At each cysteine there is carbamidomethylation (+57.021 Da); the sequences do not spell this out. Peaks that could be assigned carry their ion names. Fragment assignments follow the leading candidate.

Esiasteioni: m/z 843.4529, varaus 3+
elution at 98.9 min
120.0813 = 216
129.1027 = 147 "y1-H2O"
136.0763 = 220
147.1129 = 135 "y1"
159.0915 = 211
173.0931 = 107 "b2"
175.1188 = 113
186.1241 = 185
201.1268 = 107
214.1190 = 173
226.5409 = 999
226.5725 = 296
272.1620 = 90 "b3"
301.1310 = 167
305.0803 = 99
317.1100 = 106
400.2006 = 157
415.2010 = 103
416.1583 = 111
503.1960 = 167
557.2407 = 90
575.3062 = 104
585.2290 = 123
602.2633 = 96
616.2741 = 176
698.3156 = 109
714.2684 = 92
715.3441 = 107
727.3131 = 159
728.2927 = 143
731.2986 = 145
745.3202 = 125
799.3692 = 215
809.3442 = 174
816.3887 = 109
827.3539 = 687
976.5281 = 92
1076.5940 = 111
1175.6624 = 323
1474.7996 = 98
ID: TAVAQDDQVGDGTTSVVLLVGELLK
Estimated confidence: tentative

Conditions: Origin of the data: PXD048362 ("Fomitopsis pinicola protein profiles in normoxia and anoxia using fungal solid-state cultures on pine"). Source organism: Fomitopsis pinicola. The protein sample was treated with trypsin for digestion. The measurements were made on Orbitrap Exploris 480.